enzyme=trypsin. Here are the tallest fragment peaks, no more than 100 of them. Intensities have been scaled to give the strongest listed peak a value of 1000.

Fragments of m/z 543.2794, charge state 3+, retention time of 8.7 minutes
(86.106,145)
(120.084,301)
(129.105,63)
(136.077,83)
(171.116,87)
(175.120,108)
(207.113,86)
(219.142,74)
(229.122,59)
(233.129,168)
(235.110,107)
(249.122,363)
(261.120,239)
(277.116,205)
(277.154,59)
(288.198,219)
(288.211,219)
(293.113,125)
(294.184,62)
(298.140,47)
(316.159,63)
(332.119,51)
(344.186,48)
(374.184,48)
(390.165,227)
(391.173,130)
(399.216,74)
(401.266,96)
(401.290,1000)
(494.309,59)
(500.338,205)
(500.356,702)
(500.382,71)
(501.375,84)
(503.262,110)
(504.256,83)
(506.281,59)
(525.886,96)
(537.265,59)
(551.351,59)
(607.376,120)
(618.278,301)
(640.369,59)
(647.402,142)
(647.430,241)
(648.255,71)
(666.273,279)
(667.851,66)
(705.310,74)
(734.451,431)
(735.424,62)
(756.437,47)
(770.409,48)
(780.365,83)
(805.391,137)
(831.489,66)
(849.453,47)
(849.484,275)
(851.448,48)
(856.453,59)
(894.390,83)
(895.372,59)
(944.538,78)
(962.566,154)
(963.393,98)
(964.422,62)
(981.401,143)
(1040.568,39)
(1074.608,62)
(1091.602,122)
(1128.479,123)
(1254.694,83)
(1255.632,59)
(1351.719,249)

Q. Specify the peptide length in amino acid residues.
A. Length: 13 residues.

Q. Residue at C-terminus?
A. Arginine (R)

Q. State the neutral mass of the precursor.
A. (m/z − 1.00728) × 3 = 1626.816 Da.

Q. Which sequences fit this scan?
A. FEPYELDSFVLLR
ID confidence: 99%

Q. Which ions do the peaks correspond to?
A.
Y immonium 136.077
y1 175.120
int(PY-CO) 233.129
a2 249.122
int(PY) 261.120
b2 277.116
y2 288.198
int(YE) 293.113
int(EPY) 390.165
y3 401.290
y4 500.356
int(PYELD) 618.278
y5 647.430
b5-H2O 648.255
b5 666.273
y11-NH3++ 667.851
int(PYELDS) 705.310
y6 734.451
y7-H2O 831.489
y7 849.484
b7 894.390
y8-H2O 944.538
y8 962.566
b8-H2O 963.393
b8 981.401
y9 1091.602
b9 1128.479
y10 1254.694
y11 1351.719